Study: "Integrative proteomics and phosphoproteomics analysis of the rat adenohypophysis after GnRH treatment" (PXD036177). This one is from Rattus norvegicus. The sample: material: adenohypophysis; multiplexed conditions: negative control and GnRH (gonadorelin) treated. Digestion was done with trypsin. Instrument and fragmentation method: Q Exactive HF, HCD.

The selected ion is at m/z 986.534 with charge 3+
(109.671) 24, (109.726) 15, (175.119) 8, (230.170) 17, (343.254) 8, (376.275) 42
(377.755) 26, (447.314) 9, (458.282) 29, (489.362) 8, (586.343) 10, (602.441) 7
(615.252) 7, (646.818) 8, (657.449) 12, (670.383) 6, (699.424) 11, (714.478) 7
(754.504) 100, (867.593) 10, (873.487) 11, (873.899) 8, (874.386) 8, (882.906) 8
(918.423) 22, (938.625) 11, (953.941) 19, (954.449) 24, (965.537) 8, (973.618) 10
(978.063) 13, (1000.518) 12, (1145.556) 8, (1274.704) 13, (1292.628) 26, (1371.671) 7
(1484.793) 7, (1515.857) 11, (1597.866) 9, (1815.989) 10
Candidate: [TMT6plex]-HGPDTFFNFPGC[Carbamidomethyl]SAAAIALPPIAK[TMT6plex]
Confidence: 90%
PTMs: a TMT 6/10/11-plex tag on the N-terminus, carbamidomethylation on C12 and a TMT 6/10/11-plex tag on K24
Chemical formula: C132[13C]8H211N31[15N]2O35S
Bonds covered: 11 of 23
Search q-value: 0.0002
Taxon: Rattus norvegicus
Labelled peaks: 376.275 (y1), 447.314 (y2), 657.449 (y4), 754.504 (y5), 377.755 (y5²⁺), 867.593 (y6), 938.625 (y7), 1145.556 (b8), 1292.628 (b9), 646.818 (b9²⁺), 882.906 (b14²⁺), 918.423 (b15²⁺), 953.941 (b16²⁺), 1371.671 (b10-H2O), 873.899 (b14-H2O²⁺), 874.386 (b14-NH3²⁺), 230.170 (intact tag), 954.449 (b16²⁺ 13C)
Probably co-isolated: [TMT6plex]-LDQIGEDELELLK[TMT6plex]/2 at m/z 987.07, with 458.282 (b2), 489.362 (y2), 586.343 (b3), 602.441 (y3), 699.424 (b4), 973.618 (y6), 1000.518 (b7), 1274.704 (y9), 1515.857 (y11)